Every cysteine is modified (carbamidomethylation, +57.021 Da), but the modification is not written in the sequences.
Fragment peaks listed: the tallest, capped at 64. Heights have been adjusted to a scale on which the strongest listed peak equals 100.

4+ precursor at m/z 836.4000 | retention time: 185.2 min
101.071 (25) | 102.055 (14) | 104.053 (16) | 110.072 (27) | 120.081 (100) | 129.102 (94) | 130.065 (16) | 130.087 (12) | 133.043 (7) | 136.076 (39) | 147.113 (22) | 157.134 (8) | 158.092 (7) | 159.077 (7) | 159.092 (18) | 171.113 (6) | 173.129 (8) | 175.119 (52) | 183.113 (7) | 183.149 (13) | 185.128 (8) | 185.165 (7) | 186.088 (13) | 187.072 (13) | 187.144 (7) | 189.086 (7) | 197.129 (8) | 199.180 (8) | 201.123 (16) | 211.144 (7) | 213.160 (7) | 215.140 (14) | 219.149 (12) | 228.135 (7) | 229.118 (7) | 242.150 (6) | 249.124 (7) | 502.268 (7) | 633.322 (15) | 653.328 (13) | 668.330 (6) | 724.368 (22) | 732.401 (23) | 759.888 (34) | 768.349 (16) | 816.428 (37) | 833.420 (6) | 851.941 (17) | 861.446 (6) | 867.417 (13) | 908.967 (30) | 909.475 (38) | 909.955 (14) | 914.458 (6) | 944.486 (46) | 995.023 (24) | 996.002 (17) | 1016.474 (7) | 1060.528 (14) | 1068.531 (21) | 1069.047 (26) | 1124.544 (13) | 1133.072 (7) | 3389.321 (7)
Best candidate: EGMTKEECLQ[Deamidated]FTANALALAMERDGSSGGVIR [very likely]
Formula: C138H228N40O50S3
Calculated monoisotopic mass: 3341.5690 Da
Mass error: +0.6 ppm
Bond coverage: 12 of 30
Order taken from the database: E1-G2, M3-L9, Q10-F11, L18-E21, R22-D23, G24-I30
Marked peaks: 175.12: y1, 732.40: y8, 502.27: y10²⁺, 724.37: y14²⁺, 759.89: y15²⁺, 816.43: y16²⁺, 851.94: y17²⁺, 908.97: y18²⁺, 944.49: y19²⁺, 995.02: y20²⁺, 1133.07: y22²⁺, 187.07: b2, 158.09: y1-NH3, 1124.54: y22-NH3²⁺, 102.06: a1, 159.08: a2, 157.13: int(AL-CO), 185.13: int(AL), 185.17: int(VI-CO), 186.09: int(AN), 213.16: int(VI), 249.12: int(FT), 104.05: imm M, 120.08: imm F, 133.04: imm C(cam), 909.48: y18²⁺ 13C

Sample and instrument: Sample from Homo sapiens. Conditions of this sample: strain: ZR-75-1; material: cultured breast cancer cells; health: breast carcinoma cell line; method: label-free LC-MS/MS, Q Exactive. Protease for the digest: trypsin. Ions fragmented via HCD.